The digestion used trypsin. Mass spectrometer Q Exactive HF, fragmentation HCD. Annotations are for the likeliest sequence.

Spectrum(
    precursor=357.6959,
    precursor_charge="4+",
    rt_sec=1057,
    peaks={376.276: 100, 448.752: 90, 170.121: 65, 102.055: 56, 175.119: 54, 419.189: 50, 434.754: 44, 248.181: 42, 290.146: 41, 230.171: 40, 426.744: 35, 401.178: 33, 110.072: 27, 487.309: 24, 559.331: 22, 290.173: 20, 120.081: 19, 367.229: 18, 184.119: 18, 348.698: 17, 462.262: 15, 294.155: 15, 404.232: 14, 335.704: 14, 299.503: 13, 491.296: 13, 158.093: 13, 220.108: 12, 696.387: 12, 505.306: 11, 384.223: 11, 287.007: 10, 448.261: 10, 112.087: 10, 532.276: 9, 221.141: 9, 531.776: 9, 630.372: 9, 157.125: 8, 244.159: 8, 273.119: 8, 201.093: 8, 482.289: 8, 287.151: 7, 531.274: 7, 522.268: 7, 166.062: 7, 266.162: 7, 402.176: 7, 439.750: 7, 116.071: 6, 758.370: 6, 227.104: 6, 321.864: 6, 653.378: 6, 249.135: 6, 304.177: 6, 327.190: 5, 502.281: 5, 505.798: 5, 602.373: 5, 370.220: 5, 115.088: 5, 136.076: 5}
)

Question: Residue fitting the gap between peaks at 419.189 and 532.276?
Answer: The gap comes to 113.087. The residue that fits is leucine or isoleucine (L/I), residue mass 113.084.

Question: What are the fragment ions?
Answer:
mz,ion
102.055,immonium E
110.072,immonium H
112.087,immonium R-NH3
120.081,immonium F
158.093,y1-NH3+
175.119,y1+
184.119,b1++
201.093,y3-H2O++
230.171,intact tag
273.119,y2-NH3+
290.146,y2+
299.503,b5+++
327.190,b3-NH3++
335.704,b3++
367.229,b1+
401.178,y3-H2O+
419.189,y3+
439.750,b5-H2O++
448.752,b5++
522.268,y8-H2O++
531.274,y8++
531.776,y8++ isotope
532.276,y4+
653.378,b3-NH3+
758.370,y6+

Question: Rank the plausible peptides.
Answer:
#1 [+229.1629]-HFRPELEDR | 99%